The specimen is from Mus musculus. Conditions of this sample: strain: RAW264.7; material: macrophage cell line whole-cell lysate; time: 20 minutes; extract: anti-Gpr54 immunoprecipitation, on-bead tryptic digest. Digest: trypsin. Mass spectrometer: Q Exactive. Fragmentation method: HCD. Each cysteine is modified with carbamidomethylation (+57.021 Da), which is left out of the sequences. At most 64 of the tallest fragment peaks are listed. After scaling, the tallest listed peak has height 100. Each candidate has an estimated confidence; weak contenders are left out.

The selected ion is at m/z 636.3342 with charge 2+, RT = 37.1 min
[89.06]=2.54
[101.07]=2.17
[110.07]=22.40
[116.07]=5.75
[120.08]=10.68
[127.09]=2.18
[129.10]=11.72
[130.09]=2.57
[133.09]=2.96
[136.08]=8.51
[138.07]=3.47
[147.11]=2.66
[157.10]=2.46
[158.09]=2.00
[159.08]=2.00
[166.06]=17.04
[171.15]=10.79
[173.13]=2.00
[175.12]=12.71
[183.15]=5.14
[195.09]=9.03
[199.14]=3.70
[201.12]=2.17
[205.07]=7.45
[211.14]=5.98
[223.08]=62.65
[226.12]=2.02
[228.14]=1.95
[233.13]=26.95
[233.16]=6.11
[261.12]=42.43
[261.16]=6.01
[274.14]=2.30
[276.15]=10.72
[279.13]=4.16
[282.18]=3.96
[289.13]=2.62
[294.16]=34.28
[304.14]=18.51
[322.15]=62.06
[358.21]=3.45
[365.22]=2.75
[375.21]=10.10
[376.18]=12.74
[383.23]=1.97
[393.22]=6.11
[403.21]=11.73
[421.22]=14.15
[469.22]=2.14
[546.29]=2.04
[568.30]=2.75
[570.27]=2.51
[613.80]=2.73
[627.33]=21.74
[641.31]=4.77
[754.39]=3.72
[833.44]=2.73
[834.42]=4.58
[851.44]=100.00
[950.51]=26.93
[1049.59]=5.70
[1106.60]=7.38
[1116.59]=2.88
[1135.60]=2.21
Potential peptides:
1) (+27.99)-HGVVPLATYMR [fairly high]
Modified residues: formylation on the N-terminus
Chemical formula: C57H90N16O15S
Precursor error: +3.6 ppm
Share of listed intensity explained: 74%
Bond coverage: 9 of 10
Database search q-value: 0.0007
Protein: Large ribosomal subunit protein eL21 (Rpl21, O09167)
Species: Mus musculus
Ions assigned: immonium H at 110.07 | internal GV-CO at 129.10 | immonium Y at 136.08 | a1 at 138.07 | internal GV at 157.10 | y1-NH3 at 158.09 | b1 at 166.06 | internal VV-CO at 171.15 | y1 at 175.12 | internal PL-CO at 183.15 | a2 at 195.09 | internal VV at 199.14 | b2-H2O at 205.07 | internal PL at 211.14 | b2 at 223.08 | internal PLA at 282.18 | y2-NH3 at 289.13 | a3 at 294.16 | b3-H2O at 304.14 | b3 at 322.15 | internal PLAT at 383.23 | a4 at 393.22 | b4-H2O at 403.21 | b4 at 421.22 | y3 at 469.22 | internal PLATY at 546.29 | y4 at 570.27 | parent-H2O^2+ at 627.33 | y5 at 641.31 | y6 at 754.39 | y7-NH3 at 834.42 | y7 at 851.44 | y8 at 950.51 | y9 at 1049.59 | y10 at 1106.60